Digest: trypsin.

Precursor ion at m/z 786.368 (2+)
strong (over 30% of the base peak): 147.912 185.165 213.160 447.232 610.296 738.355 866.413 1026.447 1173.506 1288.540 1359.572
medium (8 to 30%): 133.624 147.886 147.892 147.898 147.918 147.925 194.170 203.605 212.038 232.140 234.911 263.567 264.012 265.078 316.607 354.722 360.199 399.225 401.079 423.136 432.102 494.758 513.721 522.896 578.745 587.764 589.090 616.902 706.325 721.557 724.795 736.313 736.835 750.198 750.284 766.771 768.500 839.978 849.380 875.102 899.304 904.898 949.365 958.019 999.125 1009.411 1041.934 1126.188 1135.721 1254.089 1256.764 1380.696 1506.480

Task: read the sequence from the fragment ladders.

Precursor at m/z 786.368 and 2+, hence neutral mass 1570.721 Da.

y series (read from the C-terminus; start 19.018, water plus a proton):
y2 232.140: +213.122 = a gap consistent with G + R, or N + V
y3 360.199: +128.059 = Q
y4 447.232: +87.033 = S
y5 610.296: +163.064 = Y
y6 738.355: +128.059 = Q
y7 866.413: +128.058 = Q
y8 1026.447: +160.034 = C(+57.02)
y9 1173.506: +147.059 = F
y10 1288.540: +115.034 = D
y11 1359.572: +71.032 = A
Whole peptide (MH+) minus the last y ion: 212.16 = a gap consistent with L/I + V

b series (read from the N-terminus; start 1.007, a proton):
b2 213.160: +212.153 = a gap consistent with L/I + V
b? 399.225: +186.065 = a gap consistent with W, or A + D, or E + G
b? 706.325: +307.100 = a gap consistent with C(+57.02) + F

Partial sequence: {212.153}ADFC[+57.0215]QQYSQ{213.122}.

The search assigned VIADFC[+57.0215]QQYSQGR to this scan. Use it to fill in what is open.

VI weighs 212.152, for the gap of 212.153.
GR weighs 213.123, for the gap of 213.122.
The peptide's calculated mass is 1570.720 Da.

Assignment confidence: very high, 99%
Interpreted peaks: 185.165 a(2), 213.160 b(2), 232.140 y(2), 360.199 y(3), 399.225 b(4), 423.136 internal DFC[+57.0215], 447.232 y(4), 513.721 y(8)++, 578.745 y(9)-NH3++, 610.296 y(5), 706.325 b(6), 736.835 y(12)++, 738.355 y(6), 849.380 y(7)-NH3, 866.413 y(7), 1009.411 y(8)-NH3, 1026.447 y(8), 1173.506 y(9), 1288.540 y(10), 1359.572 y(11)